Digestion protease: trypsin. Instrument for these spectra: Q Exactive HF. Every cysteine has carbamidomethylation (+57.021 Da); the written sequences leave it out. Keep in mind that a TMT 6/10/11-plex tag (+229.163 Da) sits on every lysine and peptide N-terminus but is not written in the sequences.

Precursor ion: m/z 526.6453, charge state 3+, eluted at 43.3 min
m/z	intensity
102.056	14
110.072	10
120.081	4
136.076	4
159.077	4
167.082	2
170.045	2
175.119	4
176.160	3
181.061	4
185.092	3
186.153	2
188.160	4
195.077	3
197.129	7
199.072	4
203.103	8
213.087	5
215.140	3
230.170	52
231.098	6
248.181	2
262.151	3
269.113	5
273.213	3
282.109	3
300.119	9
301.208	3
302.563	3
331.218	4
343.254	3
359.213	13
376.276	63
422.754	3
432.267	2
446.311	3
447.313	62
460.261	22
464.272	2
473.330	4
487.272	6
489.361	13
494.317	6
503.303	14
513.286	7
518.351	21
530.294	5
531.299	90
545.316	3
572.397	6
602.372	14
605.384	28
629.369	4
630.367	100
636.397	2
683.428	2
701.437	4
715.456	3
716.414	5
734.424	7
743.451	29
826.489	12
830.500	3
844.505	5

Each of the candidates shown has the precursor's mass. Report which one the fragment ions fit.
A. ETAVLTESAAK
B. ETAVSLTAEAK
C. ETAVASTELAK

A - ETAVLTESAAK.

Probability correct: 99%
Marked peaks: 376.276 y1 | 447.313 y2 | 518.351 y3 | 605.384 y4 | 734.424 y5 | 359.213 b1 | 460.261 b2 | 531.299 b3 | 630.367 b4 | 743.451 b5 | 844.505 b6 | 716.414 y5-H2O | 513.286 b3-H2O | 826.489 b6-H2O | 331.218 a1 | 432.267 a2 | 503.303 a3 | 602.372 a4 | 715.456 a5 | 159.077 internal SA | 197.129 internal LT-H2O | 203.103 internal TE-CO | 213.087 internal TE-H2O | 215.140 internal LT | 231.098 internal TE | 102.056 E immonium | 230.170 intact tag